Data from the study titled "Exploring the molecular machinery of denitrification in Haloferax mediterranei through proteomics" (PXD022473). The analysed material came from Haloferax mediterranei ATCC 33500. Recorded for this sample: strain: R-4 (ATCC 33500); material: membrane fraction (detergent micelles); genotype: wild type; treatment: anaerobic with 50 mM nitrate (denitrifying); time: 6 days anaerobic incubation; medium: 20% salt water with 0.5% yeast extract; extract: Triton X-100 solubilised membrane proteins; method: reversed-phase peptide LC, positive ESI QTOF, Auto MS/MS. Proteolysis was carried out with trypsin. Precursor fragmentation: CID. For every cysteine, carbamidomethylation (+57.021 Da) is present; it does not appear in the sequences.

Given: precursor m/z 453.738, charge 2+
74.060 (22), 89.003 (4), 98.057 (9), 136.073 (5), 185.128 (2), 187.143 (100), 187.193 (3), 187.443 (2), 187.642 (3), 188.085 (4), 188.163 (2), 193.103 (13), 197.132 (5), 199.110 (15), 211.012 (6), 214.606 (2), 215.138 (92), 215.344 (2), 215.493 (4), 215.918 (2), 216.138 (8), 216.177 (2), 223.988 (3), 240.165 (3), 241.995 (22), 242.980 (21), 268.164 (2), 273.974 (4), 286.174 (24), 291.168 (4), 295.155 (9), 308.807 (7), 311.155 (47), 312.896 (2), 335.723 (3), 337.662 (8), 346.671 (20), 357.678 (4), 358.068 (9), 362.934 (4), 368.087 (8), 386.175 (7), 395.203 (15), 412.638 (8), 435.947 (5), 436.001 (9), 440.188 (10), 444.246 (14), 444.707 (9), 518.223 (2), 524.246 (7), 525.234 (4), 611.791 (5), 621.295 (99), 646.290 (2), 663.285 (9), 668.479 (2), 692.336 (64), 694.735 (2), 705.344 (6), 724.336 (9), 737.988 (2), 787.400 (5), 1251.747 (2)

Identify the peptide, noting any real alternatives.
TLAPEGYR
How sure: 98%
Alternative assignments: none

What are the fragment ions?
a_2 187.14
y_5 621.30
b_2 215.14
y_6 692.34
y_5^2 311.16
b_3 286.17
a_1 74.06
y_6^2 346.67
y_3 395.20
y_4 524.25
b_3-18 268.16
internal LA 185.13

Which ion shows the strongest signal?
The m/z 187.143 peak is a_2, meaning the first 2 residues (TL), charge 1+, minus CO.